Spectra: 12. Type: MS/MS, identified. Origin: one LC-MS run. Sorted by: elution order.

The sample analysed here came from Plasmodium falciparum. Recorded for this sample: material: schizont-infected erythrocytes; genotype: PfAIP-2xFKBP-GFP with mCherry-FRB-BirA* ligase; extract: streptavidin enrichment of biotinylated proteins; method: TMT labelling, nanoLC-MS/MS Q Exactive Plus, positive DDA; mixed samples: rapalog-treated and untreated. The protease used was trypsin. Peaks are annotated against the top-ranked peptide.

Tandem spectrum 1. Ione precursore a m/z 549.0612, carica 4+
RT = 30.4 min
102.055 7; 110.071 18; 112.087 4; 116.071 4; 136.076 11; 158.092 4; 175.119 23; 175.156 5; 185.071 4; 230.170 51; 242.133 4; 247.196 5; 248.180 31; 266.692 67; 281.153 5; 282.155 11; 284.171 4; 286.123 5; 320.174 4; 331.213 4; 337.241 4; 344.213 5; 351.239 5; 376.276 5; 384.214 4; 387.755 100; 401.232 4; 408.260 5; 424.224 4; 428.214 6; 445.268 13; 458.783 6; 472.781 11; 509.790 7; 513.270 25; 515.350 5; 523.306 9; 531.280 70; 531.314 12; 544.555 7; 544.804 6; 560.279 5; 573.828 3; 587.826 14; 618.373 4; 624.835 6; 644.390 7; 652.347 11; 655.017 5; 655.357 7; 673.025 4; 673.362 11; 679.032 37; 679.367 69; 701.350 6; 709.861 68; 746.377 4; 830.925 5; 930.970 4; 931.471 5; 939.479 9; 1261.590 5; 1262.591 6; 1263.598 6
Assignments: y(4)^2 (387.755), b(8)^2 (709.861), y(2)^2 (266.692), tag ion (230.170), y(1) (175.119), b(6)^2 (587.826), y(5)^2 (445.268), b(4)^2 (472.781), b(7)^2 (652.347), b(5)^2 (523.306), y(6)^2 (509.790), Imm-E (102.055), precursor-NH3^4 (544.555), y(3)-NH3 (644.390), y(8)^2 (624.835), b(8)-NH3^2 (701.350), precursor-NH3^4 M+1 (544.804), b(1) (344.213), b(10)^2 (830.925), b(3)^2 (408.260), b(2)^2 (351.239), y(2)-NH3 (515.350), y(1)-NH3 (158.092), y(10)^2 (746.377), Imm-R-NH3 (112.087), y(3)^2 (331.213)
First choice: (+229.16)-NK(+229.16)NETEEDIEK(+229.16)R at M+1
Certainty: firm, 99%
Modified residues: a TMT 6/10/11-plex tag on the N-terminus, a TMT 6/10/11-plex tag on K2 and a TMT 6/10/11-plex tag on K11 | Protein's organism: Plasmodium falciparum | Precursor neutral mass: 2192.216 Da (M+1 peak)

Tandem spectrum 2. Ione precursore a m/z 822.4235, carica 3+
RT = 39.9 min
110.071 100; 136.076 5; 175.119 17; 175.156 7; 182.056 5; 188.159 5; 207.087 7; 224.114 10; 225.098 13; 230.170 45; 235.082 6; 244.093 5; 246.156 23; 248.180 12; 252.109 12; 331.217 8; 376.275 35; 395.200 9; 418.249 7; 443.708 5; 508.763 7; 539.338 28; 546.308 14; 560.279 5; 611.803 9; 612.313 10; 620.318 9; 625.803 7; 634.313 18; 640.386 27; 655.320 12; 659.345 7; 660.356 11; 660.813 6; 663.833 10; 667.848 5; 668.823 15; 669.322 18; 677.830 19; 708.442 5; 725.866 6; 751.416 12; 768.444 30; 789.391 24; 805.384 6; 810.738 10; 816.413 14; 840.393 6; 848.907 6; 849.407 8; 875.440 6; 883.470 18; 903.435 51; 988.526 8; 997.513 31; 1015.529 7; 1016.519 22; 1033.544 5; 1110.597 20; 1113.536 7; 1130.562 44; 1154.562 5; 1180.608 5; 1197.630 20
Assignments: Imm-H (110.071), b(6) (903.435), tag ion (230.170), b(8) (1130.562), y(1) (376.275), y(6) (997.513), y(4) (768.444), y(2) (539.338), y(3) (640.386), b(5) (789.391), b(7) (1016.519), y(8) (1197.630), y(7) (1110.597), b(10)^2 (677.830), y(5) (883.470), b(10)-NH3^2 (669.322), b(9)^2 (634.313), b(10)-H2O^2 (668.823), b(3) (546.308), precursor-NH3^3 (816.413), internal HS (225.098), internal NH (252.109), y(4)-NH3 (751.416), b(4) (660.356), internal NH-CO (224.114), b(1) (331.217), a(7) (988.526), b(13)^2 M+1 (849.407), internal HS-H2O (207.087), b(2) (418.249), b(9)-NH3^2 (625.803), b(8)-NH3 (1113.536), b(13)^2 (848.907), b(11)-NH3^2 (725.866), a(6) (875.440), b(13)-NH3^2 (840.393), y(9)^2 (667.848), y(8)-NH3 (1180.608), Imm-Y (136.076), internal NE (244.093)
First choice: (+229.16)-TSQNENINHSLNDQTYK(+229.16) at M+1
Certainty: firm, 99%
Modified residues: a TMT 6/10/11-plex tag on the N-terminus and a TMT 6/10/11-plex tag on K17 | Protein's organism: Plasmodium falciparum | Precursor neutral mass: 2464.249 Da (M+1 peak)

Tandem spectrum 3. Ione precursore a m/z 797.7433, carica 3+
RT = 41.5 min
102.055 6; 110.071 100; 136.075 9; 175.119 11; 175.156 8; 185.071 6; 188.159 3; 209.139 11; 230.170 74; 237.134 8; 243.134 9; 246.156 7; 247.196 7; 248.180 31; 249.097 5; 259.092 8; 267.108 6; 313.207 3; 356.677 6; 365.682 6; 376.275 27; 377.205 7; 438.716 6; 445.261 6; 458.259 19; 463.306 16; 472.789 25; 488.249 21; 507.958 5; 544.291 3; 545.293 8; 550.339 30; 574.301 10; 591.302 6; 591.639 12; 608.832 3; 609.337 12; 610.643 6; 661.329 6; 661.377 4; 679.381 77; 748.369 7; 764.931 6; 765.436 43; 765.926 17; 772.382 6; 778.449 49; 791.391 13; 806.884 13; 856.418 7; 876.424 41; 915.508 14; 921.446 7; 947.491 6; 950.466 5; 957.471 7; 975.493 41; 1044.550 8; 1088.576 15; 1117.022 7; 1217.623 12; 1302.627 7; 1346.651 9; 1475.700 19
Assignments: Imm-H (110.071), y(4) (679.381), tag ion (230.170), y(5) (778.449), b(6) (876.424), b(7) (975.493), y(3) (550.339), y(1) (376.275), b(11) (1475.700), y(6)^2 (458.259), y(2) (463.306), b(8) (1088.576), y(6) (915.508), b(12)^2 (806.884), b(9) (1217.623), internal HV-CO (209.139), b(3) (574.301), internal IE (243.134), b(10) (1346.651), internal HV (237.134), y(7) (1044.550), internal EE (259.092), y(9) (1302.627), b(5) (748.369), b(13)^2 (856.418), internal EH (267.108), Imm-E (102.055), b(4) (661.329), a(7) (947.491), b(2) (445.261), internal EH-H2O (249.097)
First choice: (+229.16)-SQESSQVIEEEHVESSK(+229.16) at M+1
Certainty: firm, 99%
Modified residues: a TMT 6/10/11-plex tag on the N-terminus and a TMT 6/10/11-plex tag on K17 | Protein's organism: Plasmodium falciparum | Precursor neutral mass: 2390.208 Da (M+1 peak)

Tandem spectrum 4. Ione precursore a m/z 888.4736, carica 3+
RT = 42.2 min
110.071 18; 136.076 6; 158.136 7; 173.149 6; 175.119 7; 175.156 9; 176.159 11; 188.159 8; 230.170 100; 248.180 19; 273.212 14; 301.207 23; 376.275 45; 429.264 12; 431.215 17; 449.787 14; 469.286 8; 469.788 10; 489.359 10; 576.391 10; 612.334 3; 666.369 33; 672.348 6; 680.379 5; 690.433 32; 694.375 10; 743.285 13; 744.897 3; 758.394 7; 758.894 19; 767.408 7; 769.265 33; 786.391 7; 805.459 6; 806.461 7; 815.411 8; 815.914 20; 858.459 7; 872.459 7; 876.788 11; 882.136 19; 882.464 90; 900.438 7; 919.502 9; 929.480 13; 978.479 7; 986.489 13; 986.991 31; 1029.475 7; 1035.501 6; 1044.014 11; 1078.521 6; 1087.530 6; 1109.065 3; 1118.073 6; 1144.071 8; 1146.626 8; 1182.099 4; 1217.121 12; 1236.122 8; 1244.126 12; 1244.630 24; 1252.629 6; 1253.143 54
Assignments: tag ion (230.170), precursor-NH3^3 M+1 (882.464), y(1) (376.275), y(4) (690.433), b(13)^2 M+1 (986.991), b(1) (301.207), b(10)^2 M+1 (815.914), precursor-NH3^3 (882.136), b(9)^2 M+1 (758.894), a(1) (273.212), b(13)^2 (986.489), b(2) (429.264), y(2) (489.359), y(3) (576.391), y(6) (919.502), b(10)^2 (815.411), y(8) (1146.626), b(5) (786.391), b(6) (900.438), b(9)^2 (758.394), y(5) M+1 (806.461), b(7) (1029.475), b(4) (672.348), b(15)-NH3^2 (1078.521), y(5) (805.459)
First choice: (+229.16)-AQNENNEK(+229.16)ENLNDNSIK(+229.16) at M+2
Certainty: good, 95%
Modified residues: a TMT 6/10/11-plex tag on the N-terminus, a TMT 6/10/11-plex tag on K8 and a TMT 6/10/11-plex tag on K17 | Protein's organism: Plasmodium falciparum | Precursor neutral mass: 2662.399 Da (M+2 peak)

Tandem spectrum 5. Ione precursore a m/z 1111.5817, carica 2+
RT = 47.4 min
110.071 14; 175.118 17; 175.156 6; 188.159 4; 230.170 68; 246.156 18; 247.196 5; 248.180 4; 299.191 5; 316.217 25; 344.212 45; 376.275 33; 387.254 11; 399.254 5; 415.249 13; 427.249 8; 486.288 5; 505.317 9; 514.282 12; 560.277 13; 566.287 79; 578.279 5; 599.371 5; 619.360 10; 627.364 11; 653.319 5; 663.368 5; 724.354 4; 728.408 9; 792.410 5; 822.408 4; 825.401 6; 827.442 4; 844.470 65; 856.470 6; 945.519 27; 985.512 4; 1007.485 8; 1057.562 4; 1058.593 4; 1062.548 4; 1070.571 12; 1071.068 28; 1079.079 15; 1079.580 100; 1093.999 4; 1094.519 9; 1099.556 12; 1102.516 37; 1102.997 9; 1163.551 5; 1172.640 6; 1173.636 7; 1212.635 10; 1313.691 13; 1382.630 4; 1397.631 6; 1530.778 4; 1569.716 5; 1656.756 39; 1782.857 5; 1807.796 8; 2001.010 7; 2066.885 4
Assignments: precursor-CH4SO^2 M+1 (1079.580), tag ion (230.170), y(5) (844.470), b(1) (344.212), y(1) (376.275), y(6) (945.519), a(1) (316.217), precursor-CH4SO^2 (1079.079), b(10)-CH4SO (1313.691), b(8)-CH4SO (1099.556), b(3)-CH4SO (514.282), b(4)-CH4SO (627.364), y(3) (619.360), b(9)-CH4SO (1212.635), y(2) (505.317), b(5)-CH4SO (728.408), b(2)-CH4SO (427.249), y(8) M+1 (1173.636), y(8) (1172.640), b(6)-CH4SO (856.470), b(3) (578.279), b(5) (792.410), b(8) (1163.551), b(7)-CH4SO (985.512), y(11) (1530.778), y(5)-NH3 (827.442), y(7) (1058.593)
First choice: (+229.16)-NM(+15.99)SLTQENITPQNEK(+229.16) at M+1
Certainty: firm, 99%
Modified residues: a TMT 6/10/11-plex tag on the N-terminus, oxidation on M2 and a TMT 6/10/11-plex tag on K15 | Protein's organism: Plasmodium falciparum | Precursor neutral mass: 2221.149 Da (M+1 peak)

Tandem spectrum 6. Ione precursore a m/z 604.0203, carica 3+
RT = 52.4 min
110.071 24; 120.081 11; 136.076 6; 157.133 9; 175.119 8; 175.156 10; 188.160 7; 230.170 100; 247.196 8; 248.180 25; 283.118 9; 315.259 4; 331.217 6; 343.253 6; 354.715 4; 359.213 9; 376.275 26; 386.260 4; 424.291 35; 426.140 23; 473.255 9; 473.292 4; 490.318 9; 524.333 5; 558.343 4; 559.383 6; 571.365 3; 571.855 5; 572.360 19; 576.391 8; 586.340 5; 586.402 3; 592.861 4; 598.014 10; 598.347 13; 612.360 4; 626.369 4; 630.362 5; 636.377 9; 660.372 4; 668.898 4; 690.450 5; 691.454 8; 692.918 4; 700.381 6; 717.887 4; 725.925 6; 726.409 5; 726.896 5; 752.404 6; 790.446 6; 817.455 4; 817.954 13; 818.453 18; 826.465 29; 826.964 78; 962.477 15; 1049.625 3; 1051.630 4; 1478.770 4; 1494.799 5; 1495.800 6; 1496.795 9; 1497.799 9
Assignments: tag ion (230.170), y(3)^2 (424.291), y(1) (376.275), b(6) (962.477), precursor-NH3^3 M+1 (598.347), Imm-F (120.081), precursor-NH3^3 (598.014), b(1) (359.213), y(2) (490.318), b(2) (473.255), b(4) (700.381), a(1) (331.217), y(8)^2 (725.925), b(3) (586.340), a(3) (558.343), y(6)^2 (612.360), y(2)-NH3 (473.292), b(7)^2 (660.372), y(7)^2 (668.898)
First choice: (+229.16)-ENLNFDK(+229.16)NK(+229.16) at M+1
Certainty: firm, 99%
Modified residues: a TMT 6/10/11-plex tag on the N-terminus, a TMT 6/10/11-plex tag on K7 and a TMT 6/10/11-plex tag on K9 | Protein's organism: Plasmodium falciparum | Precursor neutral mass: 1809.039 Da (M+1 peak)

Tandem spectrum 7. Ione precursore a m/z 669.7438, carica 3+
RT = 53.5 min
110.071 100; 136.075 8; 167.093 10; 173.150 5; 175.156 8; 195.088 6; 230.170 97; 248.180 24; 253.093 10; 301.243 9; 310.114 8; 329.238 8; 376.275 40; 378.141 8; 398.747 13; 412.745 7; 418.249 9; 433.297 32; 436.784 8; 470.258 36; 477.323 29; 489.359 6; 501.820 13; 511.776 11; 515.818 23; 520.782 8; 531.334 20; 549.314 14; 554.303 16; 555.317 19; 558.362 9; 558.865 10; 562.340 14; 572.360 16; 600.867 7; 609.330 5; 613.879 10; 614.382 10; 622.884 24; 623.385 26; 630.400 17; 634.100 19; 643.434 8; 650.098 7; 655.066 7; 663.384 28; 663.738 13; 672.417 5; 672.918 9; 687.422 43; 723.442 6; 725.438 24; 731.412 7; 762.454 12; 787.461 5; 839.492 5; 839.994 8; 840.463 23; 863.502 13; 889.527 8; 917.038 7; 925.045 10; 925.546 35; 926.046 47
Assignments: tag ion (230.170), y(1) (376.275), y(2) (433.297), y(4) (663.384), b(8)^2 M+1 (623.385), b(8)^2 (622.884), b(6)^2 (515.818), b(7)^2 (572.360), y(3) (562.340), precursor-NH3^3 (663.738), y(6) (863.502), y(5) (762.454), b(8)-H2O^2 M+1 (614.382), b(8)-H2O^2 (613.879), b(9)^2 M+1 (672.918), a(1) (301.243), b(1) (329.238), b(4)^2 (436.784), y(12)^2 M+1 (839.994), y(12)^2 (839.492), b(9)^2 (672.417), b(11)^2 (787.461)
First choice: (+229.16)-VGK(+229.16)EGTITVTEGK(+229.16) at M+1
Certainty: firm, 99%
Modified residues: a TMT 6/10/11-plex tag on the N-terminus, a TMT 6/10/11-plex tag on K3 and a TMT 6/10/11-plex tag on K13 | Protein's organism: Plasmodium falciparum | Precursor neutral mass: 2006.210 Da (M+1 peak)

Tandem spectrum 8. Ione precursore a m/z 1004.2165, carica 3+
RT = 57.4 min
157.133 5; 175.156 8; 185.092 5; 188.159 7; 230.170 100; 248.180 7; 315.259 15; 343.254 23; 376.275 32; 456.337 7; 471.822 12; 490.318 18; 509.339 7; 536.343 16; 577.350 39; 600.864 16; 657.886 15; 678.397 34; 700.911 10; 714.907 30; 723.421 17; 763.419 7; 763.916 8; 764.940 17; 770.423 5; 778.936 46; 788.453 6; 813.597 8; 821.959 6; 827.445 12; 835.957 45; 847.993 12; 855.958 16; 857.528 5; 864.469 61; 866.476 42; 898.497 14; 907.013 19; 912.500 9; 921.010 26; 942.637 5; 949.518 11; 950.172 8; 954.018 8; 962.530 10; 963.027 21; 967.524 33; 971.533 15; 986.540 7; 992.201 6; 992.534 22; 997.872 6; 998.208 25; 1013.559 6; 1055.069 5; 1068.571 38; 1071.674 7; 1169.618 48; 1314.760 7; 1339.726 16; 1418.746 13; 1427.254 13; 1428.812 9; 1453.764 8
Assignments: tag ion (230.170), b(11)^2 (864.469), y(9) (1169.618), b(9)^2 (778.936), b(10)^2 (835.957), y(6) (866.476), y(3) (577.350), y(8) (1068.571), y(4) (678.397), y(7) (967.524), y(1) (376.275), b(8)^2 (714.907), b(12)^2 (921.010), precursor-NH3^3 (998.208), b(1) (343.254), b(13)-NH3^2 (963.027), y(2) (490.318), b(5)^2 (536.343), b(11)-NH3^2 (855.958), b(6)^2 (600.864), y(11) (1339.726), b(7)^2 (657.886), a(1) (315.259), b(13)^2 (971.533), b(10)-NH3^2 (827.445), b(4)^2 (471.822), y(7)-H2O (949.518), b(13)-H2O^2 (962.530), b(8) (1428.812), b(12)-NH3^2 (912.500), y(12) (1453.764), b(3) (813.597), b(2) (456.337), b(5) (1071.674), b(7) (1314.760), precursor-H2O^3 (997.872), b(9)-NH3^2 (770.423), b(4) (942.637)
First choice: (+229.16)-ILK(+229.16)EEENNQNGLTTTSTTSNK(+229.16) at M+1
Certainty: firm, 99%
Modified residues: a TMT 6/10/11-plex tag on the N-terminus, a TMT 6/10/11-plex tag on K3 and a TMT 6/10/11-plex tag on K21 | Protein's organism: Plasmodium falciparum | Precursor neutral mass: 3009.628 Da (M+1 peak)

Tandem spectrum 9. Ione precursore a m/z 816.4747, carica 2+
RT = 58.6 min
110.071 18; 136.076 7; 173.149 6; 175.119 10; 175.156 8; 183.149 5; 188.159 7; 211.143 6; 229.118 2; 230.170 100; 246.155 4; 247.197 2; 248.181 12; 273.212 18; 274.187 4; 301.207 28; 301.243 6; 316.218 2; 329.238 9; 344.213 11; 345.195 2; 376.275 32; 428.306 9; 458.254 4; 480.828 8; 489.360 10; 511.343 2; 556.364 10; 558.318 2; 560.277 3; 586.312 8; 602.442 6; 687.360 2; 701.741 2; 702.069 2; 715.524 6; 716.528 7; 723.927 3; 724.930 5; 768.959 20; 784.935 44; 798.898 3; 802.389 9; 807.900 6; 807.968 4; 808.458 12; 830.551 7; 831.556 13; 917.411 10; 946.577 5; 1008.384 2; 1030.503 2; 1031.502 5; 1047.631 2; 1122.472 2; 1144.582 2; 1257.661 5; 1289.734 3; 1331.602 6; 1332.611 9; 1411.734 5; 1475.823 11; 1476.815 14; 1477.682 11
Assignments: tag ion (230.170), y(1) (376.275), b(1) (344.213), b(6) (917.411), y(2) (489.360), b(5) (802.389), b(3) (586.312), y(5) (830.551), y(3) (602.442), y(4) (715.524), b(2) (458.254), a(3) (558.318), b(4) (687.360), b(7) (1030.503), a(1) (316.218)
First choice: (+229.16)-NNQTN(+0.98)DIIIK(+229.16)
Certainty: firm, 99%
Modified residues: a TMT 6/10/11-plex tag on the N-terminus, deamidation on N5 and a TMT 6/10/11-plex tag on K10 | Protein's organism: Plasmodium falciparum | Precursor neutral mass: 1630.935 Da

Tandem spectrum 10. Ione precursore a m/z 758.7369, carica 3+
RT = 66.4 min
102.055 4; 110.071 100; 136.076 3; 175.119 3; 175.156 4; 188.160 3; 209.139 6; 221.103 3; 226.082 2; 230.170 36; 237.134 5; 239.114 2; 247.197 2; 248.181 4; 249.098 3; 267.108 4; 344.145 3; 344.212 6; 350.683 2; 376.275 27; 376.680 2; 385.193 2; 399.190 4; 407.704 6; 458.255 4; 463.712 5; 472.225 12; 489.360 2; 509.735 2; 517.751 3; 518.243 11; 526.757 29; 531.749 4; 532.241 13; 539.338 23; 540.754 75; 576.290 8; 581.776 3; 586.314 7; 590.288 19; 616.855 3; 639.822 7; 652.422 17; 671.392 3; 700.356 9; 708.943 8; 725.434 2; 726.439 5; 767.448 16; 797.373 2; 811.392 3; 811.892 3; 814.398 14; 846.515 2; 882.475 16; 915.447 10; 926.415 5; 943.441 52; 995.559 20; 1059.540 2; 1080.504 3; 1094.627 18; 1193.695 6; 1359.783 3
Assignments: Imm-H (110.071), b(7)^2 (540.754), b(6) (943.441), tag ion (230.170), y(1) (376.275), y(2) (539.338), y(6) (995.559), b(8)^2 (590.288), y(7) (1094.627), y(3) (652.422), y(4) (767.448), y(5) (882.475), b(5) (814.398), b(7)-NH3^2 (532.241), a(6) (915.447), b(4) (700.356), b(9)^2 (639.822), b(3) (586.314), y(8) (1193.695), b(1) (344.212), internal HV-CO (209.139), b(6)-NH3 (926.415), internal HV (237.134), Imm-E (102.055), internal EH (267.108), b(2) (458.255), b(7)-H2O^2 (531.749), b(7) (1080.504), b(8)-NH3^2 (581.776), b(12)^2 M+1 (811.892), internal EH-H2O (249.098), Imm-Y (136.076), internal LDD (344.145), b(12)^2 (811.392), b(5)-NH3 (797.373), internal EH-CO (239.114)
First choice: (+229.16)-NNQNNEHVVLDDIYK(+229.16) at M+1
Certainty: firm, 99%
Modified residues: a TMT 6/10/11-plex tag on the N-terminus and a TMT 6/10/11-plex tag on K15 | Protein's organism: Plasmodium falciparum | Precursor neutral mass: 2273.189 Da (M+1 peak)

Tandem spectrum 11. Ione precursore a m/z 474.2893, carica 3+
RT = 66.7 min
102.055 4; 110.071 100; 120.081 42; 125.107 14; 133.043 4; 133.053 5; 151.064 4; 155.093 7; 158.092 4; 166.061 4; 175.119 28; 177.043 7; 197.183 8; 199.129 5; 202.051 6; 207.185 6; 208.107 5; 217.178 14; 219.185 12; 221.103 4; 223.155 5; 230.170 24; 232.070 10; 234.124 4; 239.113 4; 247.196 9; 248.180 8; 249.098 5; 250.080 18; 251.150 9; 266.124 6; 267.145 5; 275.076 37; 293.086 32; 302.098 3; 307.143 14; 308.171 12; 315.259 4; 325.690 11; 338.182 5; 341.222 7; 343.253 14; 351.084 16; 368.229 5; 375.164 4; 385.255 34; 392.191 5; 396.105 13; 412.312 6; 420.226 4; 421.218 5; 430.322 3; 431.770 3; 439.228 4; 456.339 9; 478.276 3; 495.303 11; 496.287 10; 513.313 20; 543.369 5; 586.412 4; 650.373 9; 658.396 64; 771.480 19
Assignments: Imm-H (110.071), b(4) (658.396), y(3) (385.255), y(1) (175.119), tag ion (230.170), y(4) (513.313), b(5) (771.480), b(1) (343.253), y(4)-H2O (495.303), y(5)^2 (325.690), y(4)-NH3 (496.287), b(2) (456.339), internal LH (251.150), y(5) (650.373), internal HQ (266.124), b(3) (543.369), y(3)-NH3 (368.229), internal LH-CO (223.155), a(1) (315.259), y(1)-NH3 (158.092)
First choice: (+229.16)-LISDLHQPLR
Certainty: firm, 99%
Modified residues: a TMT 6/10/11-plex tag on the N-terminus | Protein's organism: Plasmodium falciparum | Precursor neutral mass: 1419.846 Da

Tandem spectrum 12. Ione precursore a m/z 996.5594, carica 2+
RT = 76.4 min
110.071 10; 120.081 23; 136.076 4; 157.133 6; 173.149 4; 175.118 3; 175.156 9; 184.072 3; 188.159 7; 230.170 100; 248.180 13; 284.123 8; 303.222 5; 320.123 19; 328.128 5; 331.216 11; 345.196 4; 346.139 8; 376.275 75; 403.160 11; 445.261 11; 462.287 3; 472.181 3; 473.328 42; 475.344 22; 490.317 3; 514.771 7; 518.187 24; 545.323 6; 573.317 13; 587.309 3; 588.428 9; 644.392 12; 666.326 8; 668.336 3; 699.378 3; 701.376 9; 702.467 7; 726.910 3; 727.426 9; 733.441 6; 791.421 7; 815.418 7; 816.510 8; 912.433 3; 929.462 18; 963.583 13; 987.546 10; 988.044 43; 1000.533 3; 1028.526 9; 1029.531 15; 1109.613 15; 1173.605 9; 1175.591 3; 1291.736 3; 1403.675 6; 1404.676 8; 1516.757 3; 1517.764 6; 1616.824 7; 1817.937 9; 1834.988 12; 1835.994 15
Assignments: tag ion (230.170), y(1) (376.275), precursor-NH3^2 M+1 (988.044), Imm-F (120.081), y(2) (475.344), b(6) (929.462), b(7) M+1 (1029.531), y(6) (963.583), b(3) (573.317), b(1) (331.216), b(2) (445.261), precursor-NH3^2 (987.546), b(7) (1028.526), y(3) (588.428), b(4) (701.376), y(5) (816.510), b(10) M+1 (1404.676), b(5) (815.418), y(4) (702.467), a(3) (545.323), b(11) M+1 (1517.764), b(10) (1403.675), a(1) (303.222), b(8) (1175.591), b(6)-NH3 (912.433), b(11) (1516.757), a(7) (1000.533)
First choice: (+229.16)-TNQQNNVFNNIVK(+229.16) at M+1
Certainty: good, 90%
Modified residues: a TMT 6/10/11-plex tag on the N-terminus and a TMT 6/10/11-plex tag on K13 | Protein's organism: Plasmodium falciparum | Precursor neutral mass: 1991.104 Da (M+1 peak)